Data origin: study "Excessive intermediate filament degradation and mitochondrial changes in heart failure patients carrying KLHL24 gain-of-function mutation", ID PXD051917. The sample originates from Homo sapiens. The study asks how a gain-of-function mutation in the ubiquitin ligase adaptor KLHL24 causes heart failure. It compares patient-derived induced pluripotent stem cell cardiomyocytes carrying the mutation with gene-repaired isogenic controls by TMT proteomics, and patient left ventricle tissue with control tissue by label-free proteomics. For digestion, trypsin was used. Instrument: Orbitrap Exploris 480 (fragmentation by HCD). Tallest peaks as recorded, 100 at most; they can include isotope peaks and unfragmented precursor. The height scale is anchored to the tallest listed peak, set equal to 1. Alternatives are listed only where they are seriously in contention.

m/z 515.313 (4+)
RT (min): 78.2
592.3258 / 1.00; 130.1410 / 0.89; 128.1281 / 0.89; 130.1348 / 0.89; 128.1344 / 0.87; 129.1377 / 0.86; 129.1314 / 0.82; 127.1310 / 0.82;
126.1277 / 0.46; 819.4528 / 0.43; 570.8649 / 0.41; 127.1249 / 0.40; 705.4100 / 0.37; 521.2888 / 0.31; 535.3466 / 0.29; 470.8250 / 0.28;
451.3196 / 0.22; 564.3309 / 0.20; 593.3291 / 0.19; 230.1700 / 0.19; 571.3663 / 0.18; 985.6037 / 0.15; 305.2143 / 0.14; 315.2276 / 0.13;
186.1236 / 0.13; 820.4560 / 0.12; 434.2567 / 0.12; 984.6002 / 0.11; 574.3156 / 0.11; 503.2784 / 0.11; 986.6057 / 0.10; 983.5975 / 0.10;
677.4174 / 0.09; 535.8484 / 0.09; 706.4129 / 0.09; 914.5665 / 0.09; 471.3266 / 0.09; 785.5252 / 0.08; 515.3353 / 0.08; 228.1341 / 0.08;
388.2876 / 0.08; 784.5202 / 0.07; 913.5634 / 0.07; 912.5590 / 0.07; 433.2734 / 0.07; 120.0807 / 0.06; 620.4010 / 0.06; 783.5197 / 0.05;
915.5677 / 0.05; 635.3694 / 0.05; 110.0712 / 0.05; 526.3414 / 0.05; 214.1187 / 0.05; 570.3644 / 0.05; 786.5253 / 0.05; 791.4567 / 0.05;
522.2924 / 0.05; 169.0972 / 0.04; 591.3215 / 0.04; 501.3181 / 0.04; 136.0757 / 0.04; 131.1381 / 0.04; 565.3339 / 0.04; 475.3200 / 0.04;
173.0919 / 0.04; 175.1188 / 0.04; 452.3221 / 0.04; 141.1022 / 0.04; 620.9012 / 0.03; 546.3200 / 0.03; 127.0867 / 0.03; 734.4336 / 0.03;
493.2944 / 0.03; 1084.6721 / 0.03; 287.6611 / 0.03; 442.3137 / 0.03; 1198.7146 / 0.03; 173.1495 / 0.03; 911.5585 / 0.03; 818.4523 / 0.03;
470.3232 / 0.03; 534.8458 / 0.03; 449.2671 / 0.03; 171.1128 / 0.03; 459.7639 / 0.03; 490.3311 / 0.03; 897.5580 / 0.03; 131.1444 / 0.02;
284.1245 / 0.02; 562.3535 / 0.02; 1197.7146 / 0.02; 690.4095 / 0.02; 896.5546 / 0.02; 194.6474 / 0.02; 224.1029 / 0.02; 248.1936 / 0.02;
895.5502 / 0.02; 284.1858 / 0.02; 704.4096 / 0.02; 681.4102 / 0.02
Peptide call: (+304.21)-ESAINVAEGK(+304.21)K(+304.21) [99%]
PTMs: a TMTpro tag on the N-terminus, a TMTpro tag on K10 and a TMTpro tag on K11
Intensity explained: 82%
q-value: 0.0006
From protein: Stomatin-like protein 2, mitochondrial (STOML2, Q9UJZ1)
Species: Homo sapiens
Measured neutral mass: 2057.223 Da
Residues the ladder does not order: none
Fragment ions: 126.13 = reporter ion, 127.12 = reporter ion, 127.13 = reporter ion, 128.13 = reporter ion, 128.13 = reporter ion, 129.13 = reporter ion, 129.14 = reporter ion, 130.13 = reporter ion, 130.14 = reporter ion, 131.14 = reporter ion, 131.14 = reporter ion, 171.11 = internal VA, 186.12 = internal NV-CO, 214.12 = internal NV, 228.13 = internal IN, 305.21 = intact tag, 434.26 = b1, 442.31 = y2^2, 451.32 = y1, 452.32 = y1 13C, 470.83 = y3^2, 471.33 = y3^2 13C, 490.33 = internal GK(+304.21), 493.29 = a2, 503.28 = b2-H2O, 521.29 = b2, 522.29 = b2 13C, 526.34 = y4-H2O^2, 535.35 = y4^2, 535.85 = y4^2 13C, 562.35 = y5-NH3^2, 564.33 = a3, 565.33 = a3 13C, 570.86 = y5^2, 571.37 = y5^2 13C, 574.32 = b3-H2O, 592.33 = b3, 593.33 = b3 13C, 620.40 = y6^2, 620.90 = y6^2 13C, 677.42 = y7^2, 690.41 = internal AEGK(+304.21), 705.41 = b4, 706.41 = b4 13C, 791.46 = a5, 819.45 = b5, 820.46 = b5 13C